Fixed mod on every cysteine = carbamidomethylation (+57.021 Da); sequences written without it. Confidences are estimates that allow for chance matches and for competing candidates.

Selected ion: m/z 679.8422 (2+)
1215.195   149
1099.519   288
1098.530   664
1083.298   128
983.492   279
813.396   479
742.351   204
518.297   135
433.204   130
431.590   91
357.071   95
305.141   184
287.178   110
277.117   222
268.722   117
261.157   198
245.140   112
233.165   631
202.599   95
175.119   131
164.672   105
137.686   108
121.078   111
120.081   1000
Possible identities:
- FIDGLAFEYQR, 99%
Monoisotopic mass: 1357.6667 Da
Precursor error: +2.4 ppm
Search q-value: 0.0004
Protein match: GDSL esterase/lipase (LOC112277241, A0A2K1LB05)
Location: 197-207
Taxon: Physcomitrium patens
Labelled peaks:
imm F 120.081
y1 175.119
a2 233.165
b2 261.157
FE internal 277.117
b4 433.204
y5 742.351
y6 813.396
y8 983.492
y9 1098.530

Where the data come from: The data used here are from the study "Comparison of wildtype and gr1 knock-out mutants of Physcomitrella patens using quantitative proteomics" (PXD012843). Biological source: Physcomitrium patens. Experimental condition: material: protonema; treatment: high light; time: 1 h; mixed genotypes: wild type background (plastid roGFP2 sensor line) and gr1 knockout. The proteins had been digested by trypsin. For these measurements the instrument was Q Exactive and fragmentation was done by HCD.